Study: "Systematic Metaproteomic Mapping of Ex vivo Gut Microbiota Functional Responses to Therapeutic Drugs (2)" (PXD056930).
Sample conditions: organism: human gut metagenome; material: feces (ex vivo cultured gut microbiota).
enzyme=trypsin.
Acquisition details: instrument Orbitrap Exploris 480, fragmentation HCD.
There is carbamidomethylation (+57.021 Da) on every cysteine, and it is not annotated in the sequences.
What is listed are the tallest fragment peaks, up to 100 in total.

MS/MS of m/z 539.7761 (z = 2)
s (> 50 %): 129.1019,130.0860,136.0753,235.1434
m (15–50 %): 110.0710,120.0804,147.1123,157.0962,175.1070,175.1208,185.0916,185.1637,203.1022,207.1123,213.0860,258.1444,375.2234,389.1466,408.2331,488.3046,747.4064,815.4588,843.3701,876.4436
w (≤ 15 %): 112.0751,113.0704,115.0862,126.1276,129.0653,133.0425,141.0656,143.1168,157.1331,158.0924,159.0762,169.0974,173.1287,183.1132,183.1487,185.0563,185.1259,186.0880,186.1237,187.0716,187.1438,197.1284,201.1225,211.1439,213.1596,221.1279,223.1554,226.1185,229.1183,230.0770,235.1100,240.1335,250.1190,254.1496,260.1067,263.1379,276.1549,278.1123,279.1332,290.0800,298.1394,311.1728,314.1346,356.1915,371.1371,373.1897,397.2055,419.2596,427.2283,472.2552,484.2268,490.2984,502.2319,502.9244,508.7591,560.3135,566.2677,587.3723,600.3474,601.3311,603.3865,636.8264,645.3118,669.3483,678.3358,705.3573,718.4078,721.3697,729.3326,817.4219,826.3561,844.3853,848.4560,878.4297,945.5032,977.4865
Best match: TTECVIVEK
Estimated confidence: high
Modifications: only the fixed ones; Formula: C45H79N11O17S; Calculated monoisotopic mass: 1077.5376 Da; Precursor error: +0.0 ppm; Share of listed intensity explained: 36%; Backbone bonds with an ion: 8 of 8; Precursor neutral mass: 1077.538 Da; Termini: one end was not made by the enzyme; Stretches of unproven order: none
Assignments: 129.1019 y1-H2O | 130.0860 y1-NH3 | 133.0425 immonium C(cam) | 147.1123 y1 | 175.1070 a2 | 185.0916 b2-H2O | 203.1022 b2 | 258.1444 y2-H2O | 276.1549 y2 | 314.1346 b3-H2O | 371.1371 internal ECV-H2O | 373.1897 internal CVI | 375.2234 y3 | 389.1466 internal ECV | 472.2552 internal CVIV | 488.3046 y4 | 502.2319 internal ECVI | 587.3723 y5 | 747.4064 y6 | 876.4436 y7 | 977.4865 y8